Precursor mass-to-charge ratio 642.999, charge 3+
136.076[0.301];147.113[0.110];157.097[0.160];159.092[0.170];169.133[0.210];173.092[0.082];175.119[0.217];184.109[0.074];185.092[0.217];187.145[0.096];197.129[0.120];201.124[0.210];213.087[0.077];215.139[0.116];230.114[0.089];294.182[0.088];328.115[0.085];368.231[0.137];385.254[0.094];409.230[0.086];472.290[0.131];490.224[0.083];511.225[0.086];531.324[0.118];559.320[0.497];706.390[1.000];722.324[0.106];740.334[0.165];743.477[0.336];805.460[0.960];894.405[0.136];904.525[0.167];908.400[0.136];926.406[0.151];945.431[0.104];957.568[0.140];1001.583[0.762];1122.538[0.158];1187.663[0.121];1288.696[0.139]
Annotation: 175.119 -> y1, 385.254 -> y3, 472.290 -> y4, 559.320 -> y5, 706.390 -> y6, 805.460 -> y7, 904.525 -> y8, 1001.583 -> y9, 1187.663 -> y10, 1288.696 -> y11, 173.092 -> b2, 230.114 -> b3, 740.334 -> b7, 926.406 -> b8, 1122.538 -> b10, 368.231 -> y3-NH3, 722.324 -> b7-H2O, 908.400 -> b8-H2O, 157.097 -> int. SP-CO, 169.133 -> int. PV-CO, 185.092 -> int. SP, 197.129 -> int. PV, 511.225 -> int. NTH(cam)T, 159.092 -> imm W
What it could be: {"ATGNTH(cam)TWPVVFSSPIR": "about even", "(cam)-ATGNTHTWPVVFSSPIR": "less likely"}

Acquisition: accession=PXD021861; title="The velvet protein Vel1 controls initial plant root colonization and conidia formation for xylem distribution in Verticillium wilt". Sample origin: Verticillium dahliae JR2. The digest was prepared with trypsin. Instrument of acquisition: Q Exactive HF. Processing: isotope clusters collapsed and converted to charge 1; other peaks left as measured.